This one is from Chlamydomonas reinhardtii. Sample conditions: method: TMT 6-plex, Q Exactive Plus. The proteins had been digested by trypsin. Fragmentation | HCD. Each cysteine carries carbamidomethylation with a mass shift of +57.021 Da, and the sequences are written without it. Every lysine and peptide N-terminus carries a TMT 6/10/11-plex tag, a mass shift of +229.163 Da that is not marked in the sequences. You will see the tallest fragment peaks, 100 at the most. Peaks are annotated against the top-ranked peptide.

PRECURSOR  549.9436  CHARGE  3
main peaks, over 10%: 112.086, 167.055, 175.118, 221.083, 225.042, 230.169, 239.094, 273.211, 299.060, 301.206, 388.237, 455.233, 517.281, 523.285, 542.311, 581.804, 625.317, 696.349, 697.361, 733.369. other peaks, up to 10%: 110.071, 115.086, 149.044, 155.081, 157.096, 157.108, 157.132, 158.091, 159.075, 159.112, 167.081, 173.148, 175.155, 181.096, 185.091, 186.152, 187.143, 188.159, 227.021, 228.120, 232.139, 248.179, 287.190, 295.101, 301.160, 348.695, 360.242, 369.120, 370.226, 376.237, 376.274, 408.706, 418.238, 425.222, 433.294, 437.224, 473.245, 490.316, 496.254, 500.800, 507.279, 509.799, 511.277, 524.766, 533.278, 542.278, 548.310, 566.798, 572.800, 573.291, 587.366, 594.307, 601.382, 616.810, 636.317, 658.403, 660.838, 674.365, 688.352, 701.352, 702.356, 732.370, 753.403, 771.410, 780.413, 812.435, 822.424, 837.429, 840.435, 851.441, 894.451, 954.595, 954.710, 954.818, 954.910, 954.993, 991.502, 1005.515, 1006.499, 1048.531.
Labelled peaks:
- y(1)+ +R, 175.118
- y(2)+ +G, 232.139
- b(1)+ +A, 301.206
- b(2)+ +S, 388.237
- b(4)+ +PG, 542.311
- b(7)+ +PGG, 753.403
- b(8)+ +S, 840.435
- b(10)++ +VR, 548.310
- y(1)-H2O+, 157.108
- y(1)-NH3+, 158.091
- y(3)-H3PO4+, 301.160
- y(5)-H3PO4+, 455.233
- y(5)-H3PO4++, 228.120
- y(12)-H3PO4++, 533.278
- y(13)-H3PO4++, 581.804
- y(14)-H3PO4++, 625.317
- b(2)-H2O+, 370.226
- b(8)-H2O+, 822.424
- a(1)+, 273.211
- a(2)+, 360.242
- precursor-H3PO4+++, 517.281
- imm(R-NH3), 112.086
- tag ion, 230.169
Matches:
1) ASPGPGGSVRPGS(+79.97)GR (prob. 99%)
PTMs: phosphorylation on S13
Formula: C62[13C]4H112N22[15N]O24P
Theoretical neutral mass: 1646.8093 Da
Share of listed intensity explained: 45%
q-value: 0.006
Protein's organism: Chlamydomonas reinhardtii
Measured neutral mass: 1646.809 Da
Order not shown by the fragments: P3-G4, P5-G7, V9-R10, P11-S13